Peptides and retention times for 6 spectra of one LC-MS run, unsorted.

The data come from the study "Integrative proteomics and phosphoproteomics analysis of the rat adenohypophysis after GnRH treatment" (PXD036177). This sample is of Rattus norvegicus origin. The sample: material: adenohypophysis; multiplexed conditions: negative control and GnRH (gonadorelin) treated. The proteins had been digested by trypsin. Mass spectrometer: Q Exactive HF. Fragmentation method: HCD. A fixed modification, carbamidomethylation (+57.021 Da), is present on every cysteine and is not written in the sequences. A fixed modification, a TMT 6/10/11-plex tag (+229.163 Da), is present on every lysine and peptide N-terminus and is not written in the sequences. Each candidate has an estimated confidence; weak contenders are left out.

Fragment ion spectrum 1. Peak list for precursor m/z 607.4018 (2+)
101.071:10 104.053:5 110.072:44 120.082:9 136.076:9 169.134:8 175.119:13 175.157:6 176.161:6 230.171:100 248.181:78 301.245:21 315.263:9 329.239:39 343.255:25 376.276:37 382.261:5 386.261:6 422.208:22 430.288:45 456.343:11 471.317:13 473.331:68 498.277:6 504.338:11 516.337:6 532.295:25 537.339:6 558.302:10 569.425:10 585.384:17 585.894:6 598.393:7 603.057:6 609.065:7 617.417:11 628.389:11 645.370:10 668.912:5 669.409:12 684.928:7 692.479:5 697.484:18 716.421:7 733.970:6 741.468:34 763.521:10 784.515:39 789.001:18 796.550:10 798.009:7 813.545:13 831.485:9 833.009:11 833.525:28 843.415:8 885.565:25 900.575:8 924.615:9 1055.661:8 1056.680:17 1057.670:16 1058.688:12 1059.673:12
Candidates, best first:
1. VTPTLPK (confident)
Peak labels: 230.171 whole tag; 301.245 a1; 329.239 b1; 376.276 y1; 430.288 b2; 473.331 y2; 598.393 p-H2O++; 628.389 b4; 741.468 b5; 784.515 y5; 885.565 y6
RT (min): 34.6

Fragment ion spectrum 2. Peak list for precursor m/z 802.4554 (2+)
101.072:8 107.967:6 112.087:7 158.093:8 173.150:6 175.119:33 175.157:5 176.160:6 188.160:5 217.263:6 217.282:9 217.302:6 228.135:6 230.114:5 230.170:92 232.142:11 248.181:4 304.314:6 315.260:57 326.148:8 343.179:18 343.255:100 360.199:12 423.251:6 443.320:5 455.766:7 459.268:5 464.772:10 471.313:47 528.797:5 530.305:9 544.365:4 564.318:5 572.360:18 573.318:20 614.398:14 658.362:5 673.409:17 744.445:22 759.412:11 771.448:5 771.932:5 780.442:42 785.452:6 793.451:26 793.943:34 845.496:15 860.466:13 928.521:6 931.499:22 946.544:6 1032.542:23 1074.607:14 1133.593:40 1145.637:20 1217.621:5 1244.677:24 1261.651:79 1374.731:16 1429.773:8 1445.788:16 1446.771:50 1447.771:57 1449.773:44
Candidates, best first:
1. IQTTATTQAVQGR (confident)
Peak labels: 101.072 imm Q; 112.087 imm R-NH3; 158.093 y1-NH3; 175.119 y1; 228.135 int VQ; 230.114 int QT; 230.170 whole tag; 232.142 y2; 315.260 a1; 343.255 b1; 360.199 y3; 443.320 a2; 459.268 y4; 471.313 b2; 530.305 y5; 544.365 a3; 572.360 b3; 658.362 y6; 673.409 b4; 744.445 b5; 759.412 y7; 793.451 p-H2O++; 793.943 p-NH3++; 845.496 b6; 860.466 y8; 928.521 b7-H2O; 931.499 y9; 946.544 b7; 1032.542 y10; 1074.607 b8; 1133.593 y11; 1145.637 b9; 1261.651 y12; 1429.773 b12
RT (min): 21.9

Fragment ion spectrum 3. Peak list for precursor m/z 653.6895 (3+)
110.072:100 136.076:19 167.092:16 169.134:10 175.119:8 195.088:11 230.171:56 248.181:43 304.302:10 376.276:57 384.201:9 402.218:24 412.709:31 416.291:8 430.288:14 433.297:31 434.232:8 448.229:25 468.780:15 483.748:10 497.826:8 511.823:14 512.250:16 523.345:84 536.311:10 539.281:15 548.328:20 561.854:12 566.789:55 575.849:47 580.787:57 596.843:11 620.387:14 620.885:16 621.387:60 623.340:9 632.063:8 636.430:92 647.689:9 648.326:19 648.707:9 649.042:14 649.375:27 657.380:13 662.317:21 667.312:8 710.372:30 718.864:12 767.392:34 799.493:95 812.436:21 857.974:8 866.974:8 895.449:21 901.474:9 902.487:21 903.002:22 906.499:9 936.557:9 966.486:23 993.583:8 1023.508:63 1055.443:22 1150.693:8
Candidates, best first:
1. GDHLDGAAGHYLFK (confident)
Peak labels: 110.072 imm H; 136.076 imm Y; 167.092 int GH-CO; 195.088 int GH; 230.171 whole tag; 376.276 y1; 384.201 b5++; 402.218 b2; 412.709 b6++; 448.229 b7++; 468.780 y5++; 483.748 b8++; 512.250 b9++; 523.345 y2; 539.281 b3; 580.787 b10++; 596.843 y9++; 636.430 y3; 647.689 p-H2O+++; 662.317 b11++; 718.864 b12++; 767.392 b5; 799.493 y4; 895.449 b7; 936.557 y5; 966.486 b8; 993.583 y6; 1023.508 b9
Looks chimeric with: CYNCLDPVSSCK, 3+, precursor 654.32. Ions: 536.311 y2; 623.340 y3; 667.312 b3; 710.372 y4; 906.499 y6
RT (min): 34.3

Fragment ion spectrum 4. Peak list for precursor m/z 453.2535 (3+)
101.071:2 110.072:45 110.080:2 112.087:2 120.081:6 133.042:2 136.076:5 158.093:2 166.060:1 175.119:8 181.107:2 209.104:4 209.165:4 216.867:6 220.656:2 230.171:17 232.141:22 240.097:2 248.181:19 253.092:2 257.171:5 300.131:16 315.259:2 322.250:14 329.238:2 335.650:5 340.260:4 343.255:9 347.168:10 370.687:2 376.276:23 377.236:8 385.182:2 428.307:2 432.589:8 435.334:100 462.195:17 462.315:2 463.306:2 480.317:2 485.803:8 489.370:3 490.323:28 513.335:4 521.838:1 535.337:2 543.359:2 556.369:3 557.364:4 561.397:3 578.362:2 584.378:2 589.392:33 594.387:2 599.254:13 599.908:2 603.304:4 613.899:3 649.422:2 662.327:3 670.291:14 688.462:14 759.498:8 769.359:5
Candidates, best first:
1. FLVVAHDDGR (confident)
Peak labels: 110.072 imm H; 112.087 imm R-NH3; 120.081 imm F; 158.093 y1-NH3; 175.119 y1; 181.107 int AH-CO; 209.104 int AH; 230.171 whole tag; 232.141 y2; 253.092 int HD; 300.131 y5++; 335.650 y6++; 347.168 y3; 377.236 b1; 385.182 y7++; 462.195 y4; 490.323 b2; 561.397 a3; 589.392 b3; 599.254 y5; 670.291 y6; 688.462 b4; 759.498 b5; 769.359 y7
RT (min): 32.1

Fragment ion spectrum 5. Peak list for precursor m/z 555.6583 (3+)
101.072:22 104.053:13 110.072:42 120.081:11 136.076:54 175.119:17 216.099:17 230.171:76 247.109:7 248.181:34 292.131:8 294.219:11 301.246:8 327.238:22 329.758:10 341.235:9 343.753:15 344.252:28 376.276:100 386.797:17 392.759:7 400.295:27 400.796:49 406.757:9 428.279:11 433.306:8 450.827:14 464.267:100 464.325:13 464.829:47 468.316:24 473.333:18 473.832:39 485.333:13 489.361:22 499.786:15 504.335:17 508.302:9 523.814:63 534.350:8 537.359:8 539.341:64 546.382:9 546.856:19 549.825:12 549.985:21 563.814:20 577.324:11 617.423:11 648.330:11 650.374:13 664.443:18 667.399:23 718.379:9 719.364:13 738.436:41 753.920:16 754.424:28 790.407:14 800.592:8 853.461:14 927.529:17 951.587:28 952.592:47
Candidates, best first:
1. RVPVMDAQYK (confident)
Peak labels: 101.072 imm Q; 104.053 imm M; 136.076 imm Y; 230.171 whole tag; 341.235 b4++; 376.276 y1; 406.757 b5++; 464.267 b6++; 468.316 b2-NH3; 499.786 b7++; 539.341 y2; 549.985 p-NH3+++; 563.814 b8++; 650.374 y3-NH3; 664.443 b4-NH3; 667.399 y3; 738.436 y4; 853.461 y5; 927.529 b6
RT (min): 29.6

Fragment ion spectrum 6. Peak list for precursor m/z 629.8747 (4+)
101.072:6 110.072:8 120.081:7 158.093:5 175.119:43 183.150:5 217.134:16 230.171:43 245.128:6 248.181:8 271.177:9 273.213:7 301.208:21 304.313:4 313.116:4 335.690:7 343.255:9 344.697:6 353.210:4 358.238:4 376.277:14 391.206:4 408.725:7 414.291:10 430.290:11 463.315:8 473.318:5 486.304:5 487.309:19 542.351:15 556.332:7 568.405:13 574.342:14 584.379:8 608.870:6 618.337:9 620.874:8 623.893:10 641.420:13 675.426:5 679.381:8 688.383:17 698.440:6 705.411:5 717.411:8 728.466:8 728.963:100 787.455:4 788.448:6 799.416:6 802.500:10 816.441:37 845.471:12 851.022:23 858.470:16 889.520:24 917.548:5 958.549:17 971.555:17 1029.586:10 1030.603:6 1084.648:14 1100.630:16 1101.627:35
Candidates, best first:
1. SIGSNQPFPIKPLSESK (confident)
Peak labels: 101.072 imm Q; 120.081 imm F; 217.134 int PF-CO; 230.171 whole tag; 245.128 int PF; 376.277 y1; 430.290 b2; 486.304 y9+++; 487.309 b3; 556.332 b4-H2O; 568.405 int PIK; 574.342 b4; 623.893 y7++; 679.381 y4; 688.383 b5; 728.963 y9++; 788.448 a6; 799.416 b6-NH3; 802.500 y10++; 816.441 b6; 851.022 y11++; 889.520 y6; 1100.630 y16++
RT (min): 44.0